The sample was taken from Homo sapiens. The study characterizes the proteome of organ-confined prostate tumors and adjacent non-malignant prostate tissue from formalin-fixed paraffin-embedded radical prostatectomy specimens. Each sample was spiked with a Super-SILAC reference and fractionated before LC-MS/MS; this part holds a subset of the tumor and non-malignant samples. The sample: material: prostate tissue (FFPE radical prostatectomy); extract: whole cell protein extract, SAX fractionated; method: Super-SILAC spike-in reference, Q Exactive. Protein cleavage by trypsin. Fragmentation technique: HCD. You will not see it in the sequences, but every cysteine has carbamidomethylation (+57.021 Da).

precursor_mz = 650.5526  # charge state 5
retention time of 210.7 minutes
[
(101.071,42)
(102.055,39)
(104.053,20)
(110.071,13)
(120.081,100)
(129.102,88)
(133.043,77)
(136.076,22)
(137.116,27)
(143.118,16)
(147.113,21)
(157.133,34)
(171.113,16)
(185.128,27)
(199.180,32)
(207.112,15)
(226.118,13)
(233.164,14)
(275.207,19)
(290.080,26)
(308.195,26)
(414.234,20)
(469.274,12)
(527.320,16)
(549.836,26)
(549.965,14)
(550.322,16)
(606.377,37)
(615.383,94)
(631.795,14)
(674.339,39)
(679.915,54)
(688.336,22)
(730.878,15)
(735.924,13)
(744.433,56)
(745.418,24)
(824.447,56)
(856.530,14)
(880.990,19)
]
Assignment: IGNNFMDGLKDGIILCEFINKLQPGSVKK - 90%
Elemental formula: C145H238N38O42S2; Theoretical neutral mass: 3247.7097 Da; Share of listed intensity explained: 76%; Species: Homo sapiens; Measured neutral mass: 3247.727 Da; Residues whose order the peaks leave open: I1-G2, N3-G12, N20-K21, L22-Q23, P24-V27
Peak assignments: 147.113 y1 +K; 275.207 y2 +K; 615.383 y6; 308.195 y6 2+; 856.530 y8 +LQ; 549.836 y10 2+ +NK; 606.377 y11 2+ +I; 679.915 y12 2+ +F; 744.433 y13 2+ +E; 824.447 y14 2+ +C; 549.965 y14 3+; 880.990 y15 2+ +L; 171.113 b2 +IG; 631.795 b12 2+; 688.336 b13 2+ +I; 129.102 y1-H2O; 735.924 y13-NH3 2+; 143.118 a2; 226.118 QP internal; 290.080 CE internal; 414.234 DGLK internal; 469.274 PGSVK internal; 101.071 Q immonium; 102.055 E immonium; 104.053 M immonium; 120.081 F immonium; 133.043 C(cam) immonium